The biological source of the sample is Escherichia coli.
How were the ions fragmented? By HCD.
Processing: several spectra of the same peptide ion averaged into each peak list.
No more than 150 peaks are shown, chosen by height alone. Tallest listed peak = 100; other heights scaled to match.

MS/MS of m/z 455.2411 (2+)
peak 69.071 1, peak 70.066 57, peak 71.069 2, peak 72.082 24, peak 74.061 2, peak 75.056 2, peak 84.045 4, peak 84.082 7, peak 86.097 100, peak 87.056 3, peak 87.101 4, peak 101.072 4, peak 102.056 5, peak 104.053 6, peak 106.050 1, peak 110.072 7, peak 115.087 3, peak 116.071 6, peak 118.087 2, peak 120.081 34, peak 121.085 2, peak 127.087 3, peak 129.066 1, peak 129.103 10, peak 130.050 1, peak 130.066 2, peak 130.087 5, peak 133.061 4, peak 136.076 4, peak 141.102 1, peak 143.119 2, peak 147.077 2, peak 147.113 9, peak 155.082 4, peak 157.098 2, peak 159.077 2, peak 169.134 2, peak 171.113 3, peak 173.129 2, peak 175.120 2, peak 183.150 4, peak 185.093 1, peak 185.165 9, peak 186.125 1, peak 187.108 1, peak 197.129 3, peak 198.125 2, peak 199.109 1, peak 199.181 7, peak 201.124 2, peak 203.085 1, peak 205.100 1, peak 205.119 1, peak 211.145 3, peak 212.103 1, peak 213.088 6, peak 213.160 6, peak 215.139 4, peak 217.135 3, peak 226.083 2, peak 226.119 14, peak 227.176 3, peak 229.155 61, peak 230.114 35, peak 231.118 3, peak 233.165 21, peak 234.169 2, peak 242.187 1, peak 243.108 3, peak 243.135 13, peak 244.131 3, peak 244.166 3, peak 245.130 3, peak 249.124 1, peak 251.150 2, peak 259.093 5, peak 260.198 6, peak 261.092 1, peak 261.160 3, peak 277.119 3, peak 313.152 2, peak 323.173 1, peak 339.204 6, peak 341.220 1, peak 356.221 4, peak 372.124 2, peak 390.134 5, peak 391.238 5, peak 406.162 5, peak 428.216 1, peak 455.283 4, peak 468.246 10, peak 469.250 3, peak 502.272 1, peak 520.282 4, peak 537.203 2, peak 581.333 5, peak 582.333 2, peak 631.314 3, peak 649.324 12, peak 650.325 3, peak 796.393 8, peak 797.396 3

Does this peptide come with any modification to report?
No, there is none to report.

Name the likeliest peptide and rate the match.
LFEEMLK
Assignment confidence: very strong

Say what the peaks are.
Imm-E-H2O 84.045, Imm-K-NH3 84.082, Imm-L/I 86.097, Imm-L/I 13C 87.101, Imm-E 102.056, Imm-M 104.053, Imm-F 120.081, Imm-F 13C 121.085, y1-H2O 129.103, y1-NH3 130.087, y1 147.113, a2 233.165, a2 13C 234.169, y2-H2O 242.187, y2 260.198, b2 261.160, int. EEM-H2O 372.124, int. EEM 390.134, y3 391.238, int. FEE 406.162, y4-H2O 502.272, y4 520.282, int. FEEM 537.203, y5-H2O 631.314, y5 649.324, y5 13C 650.325, y6 796.393, y6 13C 797.396